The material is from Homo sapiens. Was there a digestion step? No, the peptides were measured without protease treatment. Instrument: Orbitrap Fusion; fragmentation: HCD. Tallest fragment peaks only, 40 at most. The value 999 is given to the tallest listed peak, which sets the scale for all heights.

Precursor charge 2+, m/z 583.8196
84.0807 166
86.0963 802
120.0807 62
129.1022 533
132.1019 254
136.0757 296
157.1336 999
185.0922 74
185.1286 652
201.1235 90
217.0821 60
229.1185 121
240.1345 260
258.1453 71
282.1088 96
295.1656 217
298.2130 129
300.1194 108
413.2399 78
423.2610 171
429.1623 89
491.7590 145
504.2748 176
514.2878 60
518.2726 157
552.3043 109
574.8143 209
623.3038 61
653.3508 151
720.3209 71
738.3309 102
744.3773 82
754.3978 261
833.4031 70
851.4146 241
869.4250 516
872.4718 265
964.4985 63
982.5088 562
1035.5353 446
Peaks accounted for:
132.1019: y1
295.1656: y2
423.2610: y3
552.3043: y4
653.3508: y5
754.3978: y6
869.4250: y7
982.5088: y8
491.7590: y8++
185.1286: b2
298.2130: b3
413.2399: b4
514.2878: b5
744.3773: b7
872.4718: b8
1035.5353: b9
518.2726: b9++
851.4146: y7-H2O
964.4985: y8-H2O
157.1336: a2
574.8143: precursor-H2O++
201.1235: internal-LD-CO
217.0821: internal-DT
229.1185: internal-LD
240.1345: internal-EK-H2O
258.1453: internal-EK
84.0807: Imm-K-NH3
86.0963: Imm-L/I
136.0757: Imm-Y
Leading candidate: ALLDTTEKYL (99%)
Modifications: none | Elemental formula: C53H87N11O18 | Share of listed intensity explained: 84% | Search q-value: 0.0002 | From protein: Zinc finger protein 561 (ZNF561, Q8N587) | Location: 56-65 | Protein's organism: Homo sapiens | Neutral mass: 1165.625 Da | Residues whose order the peaks leave open: A1-L2